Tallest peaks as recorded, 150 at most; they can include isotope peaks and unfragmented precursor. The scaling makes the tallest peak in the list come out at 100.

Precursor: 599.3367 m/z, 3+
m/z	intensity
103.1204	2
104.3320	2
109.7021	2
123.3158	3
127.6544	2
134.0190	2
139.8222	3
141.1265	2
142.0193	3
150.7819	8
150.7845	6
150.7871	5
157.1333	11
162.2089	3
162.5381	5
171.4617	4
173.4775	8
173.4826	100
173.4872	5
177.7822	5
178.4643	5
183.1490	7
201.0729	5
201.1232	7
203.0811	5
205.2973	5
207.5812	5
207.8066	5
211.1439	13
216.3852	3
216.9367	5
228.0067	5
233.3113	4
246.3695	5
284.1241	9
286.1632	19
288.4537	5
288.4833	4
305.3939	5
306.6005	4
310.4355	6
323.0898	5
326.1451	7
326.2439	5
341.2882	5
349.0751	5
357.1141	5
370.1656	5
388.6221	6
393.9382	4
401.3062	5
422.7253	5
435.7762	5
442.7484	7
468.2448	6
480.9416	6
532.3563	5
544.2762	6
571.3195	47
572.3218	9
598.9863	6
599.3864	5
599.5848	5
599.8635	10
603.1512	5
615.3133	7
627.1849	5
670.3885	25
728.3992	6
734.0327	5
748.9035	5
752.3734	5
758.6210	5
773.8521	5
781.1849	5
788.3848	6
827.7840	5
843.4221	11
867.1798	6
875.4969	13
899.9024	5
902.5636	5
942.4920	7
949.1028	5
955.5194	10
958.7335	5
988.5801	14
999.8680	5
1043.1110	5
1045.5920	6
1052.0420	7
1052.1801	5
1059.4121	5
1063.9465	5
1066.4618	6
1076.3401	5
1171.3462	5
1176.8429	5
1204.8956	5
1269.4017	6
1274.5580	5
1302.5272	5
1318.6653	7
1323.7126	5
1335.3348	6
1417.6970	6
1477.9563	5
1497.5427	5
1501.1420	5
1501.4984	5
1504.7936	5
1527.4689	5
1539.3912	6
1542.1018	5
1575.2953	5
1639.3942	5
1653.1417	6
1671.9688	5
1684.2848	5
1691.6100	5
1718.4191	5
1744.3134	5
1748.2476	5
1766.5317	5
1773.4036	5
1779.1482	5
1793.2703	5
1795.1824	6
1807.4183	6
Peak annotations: 571.3195 is y_6 | 286.1632 is y_6²⁺ | 670.3885 is y_7 | 955.5194 is y_10 | 468.2448 is b_5 | 615.3133 is b_6 | 728.3992 is b_7 | 748.9035 is y_15-H2O²⁺ | 157.1333 is a_2 | 572.3218 is y_6 13C
Candidate: IAPDAFLLGEVVPGNGVK
ID confidence: 0.90
Other contenders: -
Modifications: none; Monoisotopic mass: 1794.9880 Da; Explained intensity: 16%; Backbone bonds with an ion: 6 of 17; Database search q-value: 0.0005; Taxon: Chlamydomonas reinhardtii

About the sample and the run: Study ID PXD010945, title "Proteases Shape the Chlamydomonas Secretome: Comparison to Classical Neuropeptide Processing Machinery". The sample was sourced from Chlamydomonas reinhardtii. Proteolysis was carried out with trypsin. Run on Orbitrap Fusion, fragmented with HCD.